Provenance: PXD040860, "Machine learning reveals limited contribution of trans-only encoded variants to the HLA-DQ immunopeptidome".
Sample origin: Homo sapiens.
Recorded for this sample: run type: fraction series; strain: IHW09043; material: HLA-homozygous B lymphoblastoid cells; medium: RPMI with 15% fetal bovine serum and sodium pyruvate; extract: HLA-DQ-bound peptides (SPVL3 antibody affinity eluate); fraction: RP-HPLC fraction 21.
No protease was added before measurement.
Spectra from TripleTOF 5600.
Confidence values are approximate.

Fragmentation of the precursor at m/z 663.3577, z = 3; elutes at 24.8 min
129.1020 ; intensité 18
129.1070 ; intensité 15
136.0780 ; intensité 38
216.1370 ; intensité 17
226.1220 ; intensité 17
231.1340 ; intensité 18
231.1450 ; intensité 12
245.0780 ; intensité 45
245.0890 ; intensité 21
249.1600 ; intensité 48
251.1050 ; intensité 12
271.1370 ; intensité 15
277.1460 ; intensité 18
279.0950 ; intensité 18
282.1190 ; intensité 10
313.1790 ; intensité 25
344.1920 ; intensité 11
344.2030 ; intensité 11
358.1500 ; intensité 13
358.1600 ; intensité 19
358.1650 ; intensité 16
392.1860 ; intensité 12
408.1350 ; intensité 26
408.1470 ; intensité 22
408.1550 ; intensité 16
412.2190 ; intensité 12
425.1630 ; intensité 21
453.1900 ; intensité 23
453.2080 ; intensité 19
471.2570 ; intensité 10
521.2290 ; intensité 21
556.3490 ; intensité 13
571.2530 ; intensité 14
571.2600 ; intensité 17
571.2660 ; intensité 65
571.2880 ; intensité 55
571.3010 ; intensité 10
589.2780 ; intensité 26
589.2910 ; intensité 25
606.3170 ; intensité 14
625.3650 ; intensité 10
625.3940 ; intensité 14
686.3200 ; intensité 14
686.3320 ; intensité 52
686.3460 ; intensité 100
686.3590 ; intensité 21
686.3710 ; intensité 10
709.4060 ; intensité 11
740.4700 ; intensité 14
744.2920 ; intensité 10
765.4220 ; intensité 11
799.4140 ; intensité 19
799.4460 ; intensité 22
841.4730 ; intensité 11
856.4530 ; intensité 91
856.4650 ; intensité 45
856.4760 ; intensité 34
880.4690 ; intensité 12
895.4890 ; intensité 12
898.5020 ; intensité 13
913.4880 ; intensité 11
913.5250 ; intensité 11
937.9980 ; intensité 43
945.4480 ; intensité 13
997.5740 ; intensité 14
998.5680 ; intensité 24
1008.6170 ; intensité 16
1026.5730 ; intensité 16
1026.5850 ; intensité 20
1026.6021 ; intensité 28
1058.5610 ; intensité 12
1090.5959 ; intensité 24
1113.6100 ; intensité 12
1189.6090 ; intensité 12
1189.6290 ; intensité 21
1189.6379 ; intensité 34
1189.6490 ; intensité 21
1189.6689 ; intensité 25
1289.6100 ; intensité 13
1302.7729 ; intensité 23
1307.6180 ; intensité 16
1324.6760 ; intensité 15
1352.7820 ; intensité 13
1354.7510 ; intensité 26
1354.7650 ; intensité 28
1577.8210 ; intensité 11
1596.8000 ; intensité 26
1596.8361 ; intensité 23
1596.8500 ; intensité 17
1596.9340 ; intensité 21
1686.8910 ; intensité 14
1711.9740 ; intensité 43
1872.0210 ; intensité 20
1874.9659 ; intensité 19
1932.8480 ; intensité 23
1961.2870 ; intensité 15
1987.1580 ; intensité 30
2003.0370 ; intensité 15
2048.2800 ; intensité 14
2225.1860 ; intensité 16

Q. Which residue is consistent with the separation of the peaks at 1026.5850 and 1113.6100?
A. Gap 87.0250: serine (S), residue mass 87.0320.

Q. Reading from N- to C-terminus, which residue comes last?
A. Proline, P.

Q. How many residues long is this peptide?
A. 17 amino acid residues.

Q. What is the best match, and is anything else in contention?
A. IYDEILQSKVLPSKEEP
Estimated probability: 0.99

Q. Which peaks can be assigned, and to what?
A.
ion	m/z
y5	589.28
y6	686.33
y7	799.41
y8	898.50
y9	1026.59
y10	1113.61
y12	1354.75
y15^2	856.47
y16	1874.97
y16^2	938.00
b3	392.19
b4	521.23
b9	1090.60
b10	1189.65
y5-H2O	571.27
y8-H2O	880.47
b8-NH3	945.45
b14-NH3^2	799.45
a2	249.16
QSK internal	344.19
DEI internal	358.16
imm(Y)	136.08

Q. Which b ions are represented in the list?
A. b3, b4, b9 and b10.